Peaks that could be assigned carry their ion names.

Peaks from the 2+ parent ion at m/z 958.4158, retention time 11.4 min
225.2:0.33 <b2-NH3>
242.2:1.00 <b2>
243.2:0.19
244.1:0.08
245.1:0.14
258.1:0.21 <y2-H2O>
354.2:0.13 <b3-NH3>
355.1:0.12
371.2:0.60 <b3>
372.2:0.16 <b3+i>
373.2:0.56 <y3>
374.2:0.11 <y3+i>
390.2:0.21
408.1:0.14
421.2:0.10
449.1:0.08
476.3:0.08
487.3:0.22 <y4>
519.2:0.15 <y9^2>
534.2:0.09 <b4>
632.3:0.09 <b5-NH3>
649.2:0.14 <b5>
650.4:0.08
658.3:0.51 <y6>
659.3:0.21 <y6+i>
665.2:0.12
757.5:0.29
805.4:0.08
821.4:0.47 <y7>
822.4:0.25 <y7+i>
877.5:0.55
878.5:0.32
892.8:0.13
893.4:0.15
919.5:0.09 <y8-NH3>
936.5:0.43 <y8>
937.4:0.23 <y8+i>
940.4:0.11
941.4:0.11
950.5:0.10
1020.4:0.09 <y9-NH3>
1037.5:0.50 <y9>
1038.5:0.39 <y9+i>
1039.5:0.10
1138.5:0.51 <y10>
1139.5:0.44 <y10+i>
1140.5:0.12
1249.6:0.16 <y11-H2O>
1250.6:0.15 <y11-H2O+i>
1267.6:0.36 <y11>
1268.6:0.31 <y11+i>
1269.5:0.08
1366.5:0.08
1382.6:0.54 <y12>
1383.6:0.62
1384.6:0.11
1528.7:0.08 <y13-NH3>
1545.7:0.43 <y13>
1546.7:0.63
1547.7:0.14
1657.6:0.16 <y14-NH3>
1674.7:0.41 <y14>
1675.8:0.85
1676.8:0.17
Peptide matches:
1. LQEYDETTDYGNNPEK, probability 99%
Precursor mass error: +2.7 ppm; Share of listed intensity explained: 63%; Cleavages seen: 11 of 15; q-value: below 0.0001; Taxon: Nitrosopumilus maritimus; Precursor neutral mass: 1914.817 Da

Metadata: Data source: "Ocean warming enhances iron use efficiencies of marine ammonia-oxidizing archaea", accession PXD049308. The material is from Nitrosopumilus maritimus SCM1. Experimental condition: strain: SCM1; material: whole cells; medium: trace metal clean medium with 1 mM ammonia. Digestion was done with trypsin. Acquired on Orbitrap Fusion. Low-resolution MS/MS; allow 0.5 m/z on fragment masses.